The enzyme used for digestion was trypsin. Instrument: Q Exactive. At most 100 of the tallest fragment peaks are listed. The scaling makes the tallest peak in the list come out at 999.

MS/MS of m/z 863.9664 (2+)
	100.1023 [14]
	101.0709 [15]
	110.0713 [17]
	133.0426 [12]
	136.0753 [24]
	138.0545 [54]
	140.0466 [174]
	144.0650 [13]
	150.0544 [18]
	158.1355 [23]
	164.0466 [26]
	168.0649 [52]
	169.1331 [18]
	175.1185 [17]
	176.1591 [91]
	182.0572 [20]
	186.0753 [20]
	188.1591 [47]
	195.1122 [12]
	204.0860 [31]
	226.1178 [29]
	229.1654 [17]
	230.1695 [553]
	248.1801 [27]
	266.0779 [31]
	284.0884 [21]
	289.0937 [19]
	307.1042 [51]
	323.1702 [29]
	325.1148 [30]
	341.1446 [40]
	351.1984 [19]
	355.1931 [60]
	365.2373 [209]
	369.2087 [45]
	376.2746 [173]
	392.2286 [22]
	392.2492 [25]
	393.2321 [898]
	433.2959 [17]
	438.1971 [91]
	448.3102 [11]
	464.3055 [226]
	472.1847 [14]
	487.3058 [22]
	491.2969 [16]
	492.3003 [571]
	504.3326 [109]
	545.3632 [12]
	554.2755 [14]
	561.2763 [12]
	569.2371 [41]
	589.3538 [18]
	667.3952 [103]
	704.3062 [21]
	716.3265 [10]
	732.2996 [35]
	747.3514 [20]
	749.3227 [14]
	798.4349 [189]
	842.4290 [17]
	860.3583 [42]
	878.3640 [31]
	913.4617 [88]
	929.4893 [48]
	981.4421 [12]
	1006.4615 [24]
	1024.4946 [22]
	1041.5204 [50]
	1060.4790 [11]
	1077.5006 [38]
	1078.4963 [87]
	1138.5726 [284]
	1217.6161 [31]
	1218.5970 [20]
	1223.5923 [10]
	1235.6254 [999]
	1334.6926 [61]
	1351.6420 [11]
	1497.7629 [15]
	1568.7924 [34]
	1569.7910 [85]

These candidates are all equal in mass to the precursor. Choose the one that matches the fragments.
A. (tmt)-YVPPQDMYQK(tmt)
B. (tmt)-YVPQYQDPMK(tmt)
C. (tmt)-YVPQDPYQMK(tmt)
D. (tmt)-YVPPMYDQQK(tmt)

Candidate A: (tmt)-YVPPQDMYQK(tmt).

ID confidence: confident
Fragment ions: 1235.6254 (y8), 393.2321 (b1), 492.3003 (b2), 230.1695 (whole tag), 1138.5726 (y7), 464.3055 (a2), 365.2373 (a1), 798.4349 (y4), 376.2746 (y1), 504.3326 (y2), 667.3952 (y3), 438.1971 (PPQD internal), 913.4617 (y5), 1334.6926 (y9), 1041.5204 (y6), 929.4893 (b6), 569.2371 (PPQDM internal), 341.1446 (PQD internal), 732.2996 (PPQDMY internal), 1217.6161 (y8-H2O), 323.1702 (PPQ internal), 226.1178 (PQ internal), 136.0753 (Imm-Y), 487.3058 (y2-NH3), 1024.4946 (y6-NH3), 1218.5970 (y8-NH3), 589.3538 (b3), 101.0709 (Imm-Q), 472.1847 (PQDM internal), 195.1122 (PP internal), 561.2763 (y7-NH3^2+), 1351.6420 (b9), 1223.5923 (b8)